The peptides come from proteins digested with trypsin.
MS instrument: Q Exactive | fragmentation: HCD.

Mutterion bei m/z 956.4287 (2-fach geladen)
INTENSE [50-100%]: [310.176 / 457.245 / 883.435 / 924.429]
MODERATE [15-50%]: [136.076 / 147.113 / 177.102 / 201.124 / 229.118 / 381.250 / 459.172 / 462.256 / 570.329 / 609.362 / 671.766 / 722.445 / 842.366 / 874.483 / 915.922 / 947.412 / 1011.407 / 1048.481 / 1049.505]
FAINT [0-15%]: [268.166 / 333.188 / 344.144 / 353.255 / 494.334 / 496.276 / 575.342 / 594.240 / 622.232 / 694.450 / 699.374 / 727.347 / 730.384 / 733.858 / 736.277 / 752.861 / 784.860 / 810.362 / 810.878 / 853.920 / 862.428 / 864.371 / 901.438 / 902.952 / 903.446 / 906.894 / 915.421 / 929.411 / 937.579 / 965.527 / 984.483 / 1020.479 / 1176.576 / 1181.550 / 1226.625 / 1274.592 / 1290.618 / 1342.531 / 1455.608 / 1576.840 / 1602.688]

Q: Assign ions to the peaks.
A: 147.113 y1 | 310.176 y2 | 457.245 y3 | 570.329 y4 | 699.374 y5 | 901.438 y6 | 1048.481 y7 | 1176.576 y8 | 1290.618 y9 | 727.347 y10^2 | 784.860 y11^2 | 842.366 y12^2 | 906.894 y13^2 | 229.118 b2 | 344.144 b3 | 459.172 b4 | 622.232 b5 | 736.277 b6 | 864.371 b7 | 1011.407 b8 | 1342.531 b10 | 671.766 b10^2 | 1455.608 b11 | 1602.688 b12 | 883.435 y6-18 | 984.483 y7-64 | 1226.625 y9-64 | 752.861 y11-64^2 | 947.412 b8-64 | 201.124 a2 | 594.240 a5 | 924.429 precursor-64^2 | 136.076 imm(Y)

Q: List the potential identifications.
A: {"VEDDYNKM[Oxidation]W[Oxidation]EIFYK": 0.90}

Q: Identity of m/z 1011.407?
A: m/z 1011.407 corresponds to b8, i.e. the first 8 residues (VEDDYNKM), charge 1+.